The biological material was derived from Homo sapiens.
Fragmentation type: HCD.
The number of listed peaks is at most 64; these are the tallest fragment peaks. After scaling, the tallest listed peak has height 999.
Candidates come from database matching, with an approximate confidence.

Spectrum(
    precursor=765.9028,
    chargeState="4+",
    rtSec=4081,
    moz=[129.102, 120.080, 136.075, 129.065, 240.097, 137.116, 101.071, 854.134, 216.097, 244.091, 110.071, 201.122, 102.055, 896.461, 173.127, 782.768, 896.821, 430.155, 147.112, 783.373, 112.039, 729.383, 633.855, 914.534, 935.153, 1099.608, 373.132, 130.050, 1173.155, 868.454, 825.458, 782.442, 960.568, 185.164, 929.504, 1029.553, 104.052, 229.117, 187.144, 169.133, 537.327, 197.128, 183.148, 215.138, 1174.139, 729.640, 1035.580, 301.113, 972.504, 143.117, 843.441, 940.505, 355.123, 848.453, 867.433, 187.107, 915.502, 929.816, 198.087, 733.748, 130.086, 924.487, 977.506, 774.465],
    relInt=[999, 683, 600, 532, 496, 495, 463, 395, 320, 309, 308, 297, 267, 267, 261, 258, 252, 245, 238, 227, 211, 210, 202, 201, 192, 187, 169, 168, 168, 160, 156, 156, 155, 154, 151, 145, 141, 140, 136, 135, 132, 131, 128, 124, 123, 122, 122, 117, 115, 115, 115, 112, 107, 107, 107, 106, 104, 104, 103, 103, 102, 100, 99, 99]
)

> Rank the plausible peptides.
{"(ac)-SQDGASQFQEVIRQELELSVKKELEK": 0.99}

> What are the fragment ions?
147.11 y1, 774.47 y6, 960.57 y8, 537.33 y9²⁺, 1035.58 y17²⁺, 1099.61 y18²⁺, 1173.16 y19²⁺, 782.44 y19³⁺, 854.13 y21³⁺, 896.82 y23³⁺, 935.15 y24³⁺, 130.05 b1, 373.13 b3, 430.16 b4, 848.45 b22³⁺, 129.10 y1-H2O, 130.09 y1-NH3, 240.10 b2-H2O, 355.12 b3-H2O, 102.06 a1, 198.09 GAS-H2O internal, 216.10 GAS internal, 244.09 DGA internal, 301.11 QDG internal, 101.07 immonium Q, 120.08 immonium F

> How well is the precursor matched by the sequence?
From the calculated m/z, 765.9017, an error of +1.5 ppm follows.

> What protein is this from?
UTP--glucose-1-phosphate uridylyltransferase (UGP2, Q16851), residues 13 to 38.

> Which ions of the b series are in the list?
b1, b3, b4 and b22.